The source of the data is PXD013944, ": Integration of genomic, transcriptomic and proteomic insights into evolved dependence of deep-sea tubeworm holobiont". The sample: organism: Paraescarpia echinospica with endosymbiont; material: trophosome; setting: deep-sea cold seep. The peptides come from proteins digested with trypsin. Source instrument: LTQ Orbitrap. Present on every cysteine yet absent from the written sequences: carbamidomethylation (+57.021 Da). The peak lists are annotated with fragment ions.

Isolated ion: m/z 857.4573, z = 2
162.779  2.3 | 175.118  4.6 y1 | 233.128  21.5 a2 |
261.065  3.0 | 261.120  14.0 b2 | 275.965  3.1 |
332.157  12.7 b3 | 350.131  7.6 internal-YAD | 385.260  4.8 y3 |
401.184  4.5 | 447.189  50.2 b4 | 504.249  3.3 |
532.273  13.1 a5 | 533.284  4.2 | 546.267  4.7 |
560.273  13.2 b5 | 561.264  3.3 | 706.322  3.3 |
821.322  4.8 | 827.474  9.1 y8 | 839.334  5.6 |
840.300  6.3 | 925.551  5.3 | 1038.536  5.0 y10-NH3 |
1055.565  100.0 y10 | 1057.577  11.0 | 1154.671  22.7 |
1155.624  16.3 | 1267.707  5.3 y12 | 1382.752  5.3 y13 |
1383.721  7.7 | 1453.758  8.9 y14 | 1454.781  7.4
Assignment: PYADIVPMGASVQPLR (prob. 0.99)
Mods: none
Molecular formula: C77H124N20O22S
Calculated monoisotopic mass: 1712.8920 Da
Error: +4.7 ppm
Explained intensity: 70%
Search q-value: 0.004
Residues the ladder does not order: P1-Y2, P7-M8, G9-Q13, P14-L15